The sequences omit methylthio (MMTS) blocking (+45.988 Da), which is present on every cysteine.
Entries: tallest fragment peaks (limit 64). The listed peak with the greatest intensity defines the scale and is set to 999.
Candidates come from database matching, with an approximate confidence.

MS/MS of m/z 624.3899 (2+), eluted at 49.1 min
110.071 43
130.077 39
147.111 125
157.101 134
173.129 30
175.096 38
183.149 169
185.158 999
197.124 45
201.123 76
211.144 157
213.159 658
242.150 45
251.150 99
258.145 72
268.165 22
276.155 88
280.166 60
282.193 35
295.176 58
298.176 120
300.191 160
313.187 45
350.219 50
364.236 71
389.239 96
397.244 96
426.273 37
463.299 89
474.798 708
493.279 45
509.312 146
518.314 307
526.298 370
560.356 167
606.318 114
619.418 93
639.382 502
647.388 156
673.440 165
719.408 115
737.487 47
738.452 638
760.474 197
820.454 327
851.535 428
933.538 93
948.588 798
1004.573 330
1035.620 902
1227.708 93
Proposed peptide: VLSPLVLHIEK, probability 99%
Mods: none
Molecular formula: C59H102N14O15
Theoretical neutral mass: 1246.7649 Da
Share of listed intensity explained: 71%
Backbone bonds with an ion: 9 of 10
Protein: Zona pellucida AX (ZPAX, A0A1S6PDB2)
Position in protein: 154-164
Measured neutral mass: 1246.765 Da
Order not shown by the fragments: V1-L2
Peak assignments: y9 at 1035.62; y8 at 948.59; y8²⁺ at 474.80; b2 at 213.16; y6 at 738.45; y5 at 639.38; y7 at 851.54; y4 at 526.30; y9²⁺ at 518.31; int(PL-CO) at 183.15; int(PLVLH) at 560.36; int(PLVLHI) at 673.44; b3 at 300.19; int(PL) at 211.14; y9-H2O²⁺ at 509.31; y1 at 147.11; int(LSP) at 298.18; int(LH) at 251.15; y3 at 389.24; b4 at 397.24; int(LVLH) at 463.30; y2 at 276.16; int(LS) at 201.12; y2-H2O at 258.15; int(LHI) at 364.24; int(LSP-H2O) at 280.17; int(VLH) at 350.22; int(LHIE) at 493.28; immonium H at 110.07; y7²⁺ at 426.27; int(LS-CO) at 173.13
Looks chimeric with: QIAITLAATSTR, charge 2, m/z 623.36; its peaks: b2 at 242.15; b3 at 313.19; y6 at 606.32; y7 at 719.41; y8 at 820.45; y9 at 933.54; y10 at 1004.57

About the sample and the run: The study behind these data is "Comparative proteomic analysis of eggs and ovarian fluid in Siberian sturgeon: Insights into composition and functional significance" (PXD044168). The sample derives from Acipenser baerii. Egg proteins extracted in urea/CHAPS lysis buffer; FASP digestion with TCEP/MMTS and trypsin; Evosep One 88 min gradient on C18 AQ column; Orbitrap Exploris 480 data-dependent acquisition, top 40, HCD NCE 30%. The enzyme used for digestion was trypsin. Data were collected on Orbitrap Exploris 480.